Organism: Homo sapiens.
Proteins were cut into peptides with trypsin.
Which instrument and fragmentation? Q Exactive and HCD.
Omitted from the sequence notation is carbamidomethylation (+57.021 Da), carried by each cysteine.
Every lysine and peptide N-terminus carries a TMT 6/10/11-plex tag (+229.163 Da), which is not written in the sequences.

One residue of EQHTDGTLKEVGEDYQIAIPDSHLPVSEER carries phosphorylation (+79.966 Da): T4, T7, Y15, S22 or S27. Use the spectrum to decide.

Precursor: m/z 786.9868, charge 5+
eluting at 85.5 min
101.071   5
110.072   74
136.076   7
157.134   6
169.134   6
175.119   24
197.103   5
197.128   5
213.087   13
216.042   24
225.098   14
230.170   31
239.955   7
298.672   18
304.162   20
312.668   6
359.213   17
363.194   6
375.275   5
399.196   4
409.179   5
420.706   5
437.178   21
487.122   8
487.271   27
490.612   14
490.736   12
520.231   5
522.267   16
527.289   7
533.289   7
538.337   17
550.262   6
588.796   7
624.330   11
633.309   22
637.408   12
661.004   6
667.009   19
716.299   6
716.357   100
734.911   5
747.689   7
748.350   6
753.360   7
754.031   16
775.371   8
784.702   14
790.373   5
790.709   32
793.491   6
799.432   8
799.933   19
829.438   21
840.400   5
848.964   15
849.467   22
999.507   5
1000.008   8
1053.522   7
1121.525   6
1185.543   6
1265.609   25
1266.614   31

y11++ at 633.309, y9 at 1053.522 and y11 at 1265.609 can be matched with the modification on Y15, but not with it on S22. Agreement with b10+++ at 533.289, b10++ at 799.432 and b11++ at 848.964 is found for Y15 but not for T7. Localization to Y15 is in line with b10+++ at 533.289, b10++ at 799.432 and b11++ at 848.964; localization to T4 is not. The modified residue is Y15: EQHTDGTLKEVGEDY(ph)QIAIPDSHLPVSEER.

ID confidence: very strong
Identified fragments:
ion	m/z
y1	175.119
y2	304.162
y4	520.231
y6	716.357
y7	829.438
y9	1053.522
y11	1265.609
y11++	633.309
b1	359.213
b2	487.271
b3	624.330
b3++	312.668
b4++	363.194
b5	840.400
b5++	420.706
b9++	734.911
b10++	799.432
b10+++	533.289
b11++	848.964
b14++	999.507
b15+++	747.689
b16+++	790.373
b7-H2O++	490.736
internal PV-CO	169.134
internal SH-CO	197.103
internal PV	197.128
internal PD	213.087
internal SH	225.098
internal PDSH	437.178
internal DY(ph)Q	487.122
internal PDSHL	550.262
imm(Q)	101.071
imm(H)	110.072
imm(Y)	136.076
imm(Y(ph))	216.042
intact tag	230.170
b11++ iso1	849.467
b14++ iso1	1000.008
y11 iso1	1266.614